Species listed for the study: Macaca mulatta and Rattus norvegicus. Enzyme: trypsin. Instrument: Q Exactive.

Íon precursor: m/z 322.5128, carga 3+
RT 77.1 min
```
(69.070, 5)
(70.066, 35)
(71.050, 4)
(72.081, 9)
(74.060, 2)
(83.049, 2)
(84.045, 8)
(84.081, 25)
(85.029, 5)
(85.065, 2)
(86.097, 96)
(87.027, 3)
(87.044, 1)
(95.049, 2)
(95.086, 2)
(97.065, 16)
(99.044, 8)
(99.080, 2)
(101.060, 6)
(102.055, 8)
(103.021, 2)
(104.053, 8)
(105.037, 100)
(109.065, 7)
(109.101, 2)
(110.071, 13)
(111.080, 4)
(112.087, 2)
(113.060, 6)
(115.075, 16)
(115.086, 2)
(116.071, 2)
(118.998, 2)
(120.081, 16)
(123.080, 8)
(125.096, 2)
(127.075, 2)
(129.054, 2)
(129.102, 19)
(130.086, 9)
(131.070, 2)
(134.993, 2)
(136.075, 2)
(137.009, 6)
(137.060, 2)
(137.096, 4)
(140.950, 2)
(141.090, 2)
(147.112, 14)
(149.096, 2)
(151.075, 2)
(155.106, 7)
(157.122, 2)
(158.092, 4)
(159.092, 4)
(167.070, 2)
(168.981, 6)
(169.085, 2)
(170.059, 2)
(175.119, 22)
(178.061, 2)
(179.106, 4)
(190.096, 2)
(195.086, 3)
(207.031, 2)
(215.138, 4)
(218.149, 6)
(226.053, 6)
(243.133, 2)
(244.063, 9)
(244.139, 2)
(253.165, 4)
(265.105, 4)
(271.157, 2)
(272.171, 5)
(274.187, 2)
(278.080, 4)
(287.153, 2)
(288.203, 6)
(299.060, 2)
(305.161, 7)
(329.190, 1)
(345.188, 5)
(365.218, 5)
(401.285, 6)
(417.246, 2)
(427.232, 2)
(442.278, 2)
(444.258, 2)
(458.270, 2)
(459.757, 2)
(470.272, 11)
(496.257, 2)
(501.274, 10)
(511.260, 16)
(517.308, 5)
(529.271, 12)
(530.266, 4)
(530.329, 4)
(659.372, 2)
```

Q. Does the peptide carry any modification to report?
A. The answer is no.

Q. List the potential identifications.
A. IRAEMFAK
Confidence in the match: highly likely, 95%

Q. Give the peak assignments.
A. 147.112 y1, 74.060 y1²⁺, 218.149 y2, 365.218 y3, 496.257 y4, 470.272 b4, 129.102 y1-H2O, 130.086 y1-NH3, 253.165 b2-NH3, 442.278 a4, 84.045 imm(E-H2O), 84.081 imm(K-NH3), 86.097 imm(L/I), 102.055 imm(E), 104.053 imm(M), 112.087 imm(R-NH3), 120.081 imm(F)